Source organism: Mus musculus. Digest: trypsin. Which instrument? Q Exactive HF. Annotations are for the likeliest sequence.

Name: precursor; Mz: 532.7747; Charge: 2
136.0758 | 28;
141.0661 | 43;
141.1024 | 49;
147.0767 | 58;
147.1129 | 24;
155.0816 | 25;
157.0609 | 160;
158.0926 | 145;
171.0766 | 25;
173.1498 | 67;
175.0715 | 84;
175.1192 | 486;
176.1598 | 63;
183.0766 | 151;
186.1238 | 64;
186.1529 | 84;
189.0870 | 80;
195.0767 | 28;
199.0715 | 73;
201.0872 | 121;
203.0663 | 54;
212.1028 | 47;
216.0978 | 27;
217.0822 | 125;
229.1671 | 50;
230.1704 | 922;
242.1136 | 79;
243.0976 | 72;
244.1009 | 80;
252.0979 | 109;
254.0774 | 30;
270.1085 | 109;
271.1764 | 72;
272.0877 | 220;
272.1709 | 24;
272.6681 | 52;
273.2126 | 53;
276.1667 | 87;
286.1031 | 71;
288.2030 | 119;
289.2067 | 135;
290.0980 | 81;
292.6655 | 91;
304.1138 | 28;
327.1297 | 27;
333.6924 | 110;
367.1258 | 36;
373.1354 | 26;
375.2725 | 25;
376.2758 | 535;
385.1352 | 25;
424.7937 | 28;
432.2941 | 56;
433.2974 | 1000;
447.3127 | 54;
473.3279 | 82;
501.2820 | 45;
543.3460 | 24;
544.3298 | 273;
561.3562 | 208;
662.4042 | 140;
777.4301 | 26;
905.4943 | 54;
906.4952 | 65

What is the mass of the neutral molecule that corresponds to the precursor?
The expression (m/z − 1.00728) × 2 evaluates to 1063.535 Da.

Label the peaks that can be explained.
b_2-18 183.08, b_2 201.09, whole tag 230.17, b_3-18 270.11, int(SSD-18) 272.09, int(SDT-18) 286.10, int(SSD) 290.10, int(SDT) 304.11, y_1 376.28, b_4-18 385.14, y_2 433.30, y_3-18 543.35, y_3-17 544.33, y_3 561.36, y_4 662.40, y_5 777.43

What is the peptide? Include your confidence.
(ac)-ASSDTQGK(tmt)
Certainty: 99%

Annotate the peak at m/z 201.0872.
The peak at m/z 201.0872 is the ion b_2, which here means the first 2 residues (AS), charge 1+.

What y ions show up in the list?
y1, y2, y3, y4 and y5.